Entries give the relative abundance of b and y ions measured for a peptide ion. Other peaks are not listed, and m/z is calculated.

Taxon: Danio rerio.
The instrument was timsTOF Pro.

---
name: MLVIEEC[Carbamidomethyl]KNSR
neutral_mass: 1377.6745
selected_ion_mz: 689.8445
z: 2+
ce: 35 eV
x: [245.132, 262.151, 344.200, 376.194, 457.284, 504.289, 586.327, 664.320, 715.370, 793.362, 922.405, 1035.489, 1117.538, 1134.557]
y: [27, 9, 100, 27, 11, 5, 6, 53, 13, 24, 48, 41, 17, 15]
assignment: ["b2", "y2", "b3", "y3", "b4", "y4", "b5", "y5", "b6", "y6", "y7", "y8", "b9", "y9"]

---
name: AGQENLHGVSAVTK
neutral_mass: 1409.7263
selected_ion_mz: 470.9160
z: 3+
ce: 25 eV
x: [248.160, 257.124, 347.229, 399.727, 404.191, 418.266, 456.269, 497.241, 505.298, 513.291, 577.812, 604.366, 641.841, 661.388, 670.352, 798.447, 911.531, 1025.574]
y: [10, 21, 38, 100, 42, 29, 41, 32, 74, 22, 85, 26, 41, 97, 81, 52, 27, 21]
assignment: ["y2", "b3", "y3", "y8^2+", "b8^2+", "y4", "y9^2+", "b10^2+", "y5", "y10^2+", "y11^2+", "y6", "y12^2+", "y7", "y13^2+", "y8", "y9", "y10"]

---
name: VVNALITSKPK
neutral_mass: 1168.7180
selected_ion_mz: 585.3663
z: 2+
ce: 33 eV
x: [199.144, 244.166, 313.187, 372.261, 384.224, 459.293, 497.308, 560.340, 610.392, 673.424, 786.508, 857.545, 971.588, 1070.657]
y: [4, 19, 35, 15, 94, 27, 32, 46, 13, 100, 18, 19, 29, 3]
assignment: ["b2", "y2", "b3", "y3", "b4", "y4", "b5", "y5", "b6", "y6", "y7", "y8", "y9", "y10"]

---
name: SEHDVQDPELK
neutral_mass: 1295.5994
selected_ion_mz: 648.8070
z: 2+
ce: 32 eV
x: [260.197, 354.141, 389.239, 469.168, 486.292, 568.236, 601.319, 696.295, 729.378, 811.322, 828.446, 908.374, 943.473, 1037.417, 1080.532, 1150.501]
y: [69, 100, 58, 15, 54, 76, 54, 85, 12, 78, 46, 14, 12, 12, 53, 36]
assignment: ["y2", "b3", "y3", "b4", "y4", "b5", "y5", "b6", "y6", "b7", "y7", "b8", "y8", "b9", "y9", "b10"]

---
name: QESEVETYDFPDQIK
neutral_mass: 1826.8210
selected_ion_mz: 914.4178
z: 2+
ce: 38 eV
x: [260.197, 345.140, 388.255, 474.183, 503.282, 573.251, 600.335, 702.294, 747.404, 803.342, 862.430, 1025.494, 1126.542, 1354.652]
y: [83, 100, 73, 90, 85, 50, 52, 81, 38, 19, 92, 60, 19, 44]
assignment: ["y2", "b3", "y3", "b4", "y4", "b5", "y5", "b6", "y6", "b7", "y7", "y8", "y9", "y11"]

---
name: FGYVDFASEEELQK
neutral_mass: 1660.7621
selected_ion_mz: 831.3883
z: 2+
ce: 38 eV
x: [205.097, 275.171, 368.160, 388.255, 467.229, 517.298, 582.256, 646.341, 729.324, 775.383, 800.361, 862.415, 887.393, 933.452, 1016.436, 1080.521, 1195.548, 1294.616]
y: [6, 30, 100, 43, 32, 23, 47, 43, 16, 27, 12, 11, 31, 14, 14, 6, 20, 32]
assignment: ["b2", "y2", "b3", "y3", "b4", "y4", "b5", "y5", "b6", "y6", "b7", "y7", "b8", "y8", "b9", "y9", "y10", "y11"]

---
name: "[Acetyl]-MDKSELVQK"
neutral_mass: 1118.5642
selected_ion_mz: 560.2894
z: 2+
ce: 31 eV
x: [275.171, 289.085, 374.240, 417.180, 487.324, 504.212, 616.366, 633.255, 703.398, 746.339, 831.493, 845.407, 946.520, 973.466]
y: [42, 9, 52, 16, 21, 45, 21, 56, 100, 43, 24, 12, 20, 8]
assignment: ["y2", "b2", "y3", "b3", "y4", "b4", "y5", "b5", "y6", "b6", "y7", "b7", "y8", "b8"]

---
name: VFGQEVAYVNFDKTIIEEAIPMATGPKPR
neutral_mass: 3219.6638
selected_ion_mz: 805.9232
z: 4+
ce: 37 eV
x: [247.144, 272.172, 304.166, 328.198, 363.716, 400.267, 429.237, 432.224, 477.763, 497.319, 534.305, 554.341, 561.267, 569.824, 634.345, 655.389, 660.335, 698.866, 726.426, 731.372, 749.372, 755.408, 799.896, 811.950, 856.438, 857.466, 862.474, 894.436, 926.522, 954.519, 977.501, 984.035, 993.504, 1042.023, 1057.569, 1067.603, 1077.541, 1107.547, 1114.591, 1138.640, 1164.125, 1245.657, 1267.683, 1281.175, 1330.709, 1395.231, 1396.725, 1509.809]
y: [12, 11, 13, 5, 18, 11, 10, 5, 84, 15, 19, 11, 13, 2, 4, 22, 13, 19, 25, 9, 2, 23, 8, 5, 10, 2, 7, 12, 10, 100, 4, 8, 9, 11, 4, 6, 6, 5, 7, 10, 15, 7, 4, 6, 11, 2, 2, 2]
assignment: ["b2", "y2", "b3", "y6^2+", "y7^2+", "y3", "y8^2+", "b4", "y9^2+", "y4", "y10^2+", "y5", "b5", "y11^2+", "y12^2+", "y6", "b6", "y13^2+", "y7", "b7", "b13^2+", "y14^2+", "b14^2+", "y15^2+", "b15^2+", "y8", "y16^2+", "b8", "y17^2+", "y9", "b17^2+", "y18^2+", "b9", "b18^2+", "y19^2+", "y10", "b19^2+", "b10", "y20^2+", "y11", "y21^2+", "y22^2+", "y12", "y23^2+", "y24^2+", "y25^2+", "y13", "y14"]

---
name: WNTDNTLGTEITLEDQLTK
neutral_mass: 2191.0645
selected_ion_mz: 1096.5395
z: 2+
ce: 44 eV
x: [361.245, 402.177, 604.330, 631.247, 732.295, 733.373, 846.457, 947.504, 1060.589, 1245.575, 1460.784]
y: [64, 100, 22, 47, 40, 51, 53, 22, 53, 38, 16]
assignment: ["y3", "b3", "y5", "b5", "b6", "y6", "y7", "y8", "y9", "b11", "y13"]